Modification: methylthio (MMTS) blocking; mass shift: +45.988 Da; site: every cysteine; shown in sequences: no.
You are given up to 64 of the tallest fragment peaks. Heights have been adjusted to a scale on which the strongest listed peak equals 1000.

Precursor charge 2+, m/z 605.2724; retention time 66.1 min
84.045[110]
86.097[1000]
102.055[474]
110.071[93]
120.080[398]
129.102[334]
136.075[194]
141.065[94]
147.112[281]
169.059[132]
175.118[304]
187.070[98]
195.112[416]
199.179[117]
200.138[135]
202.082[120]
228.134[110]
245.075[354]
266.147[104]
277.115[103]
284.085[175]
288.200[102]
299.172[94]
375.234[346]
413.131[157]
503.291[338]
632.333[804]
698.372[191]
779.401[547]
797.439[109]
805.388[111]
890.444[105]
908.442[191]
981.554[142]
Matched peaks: y1 175.118, y2 288.200, y3 375.234, y4 503.291, y5 632.333, y6 779.401, y7 908.442, b2 187.070, b2-H2O 169.059, b3-H2O 284.085, b4-H2O 413.131, a1 102.055, int. DE 245.075, int. EF 277.115, Imm-E-H2O 84.045, Imm-L/I 86.097, Imm-F 120.080
Interpretation: EGDEFEQSLR (99%)
PTMs: none
Monoisotopic mass: 1208.5309 Da
Error: -0.6 ppm
Explained intensity: 67%
Bond coverage: 8 of 9
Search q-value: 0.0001
Protein: Serine/threonine-protein kinase PSK1 (PSK1, P31374)
Species: Saccharomyces cerevisiae
Precursor neutral mass: 1208.530 Da

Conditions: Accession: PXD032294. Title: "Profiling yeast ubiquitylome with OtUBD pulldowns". Organism of origin: Saccharomyces cerevisiae. Conditions of this sample: material: whole cell lysate, affinity pulldown eluate; medium: YPD; time: mid-exponential phase. Digestion: trypsin. The mass spectrometer used for acquisition was Q Exactive.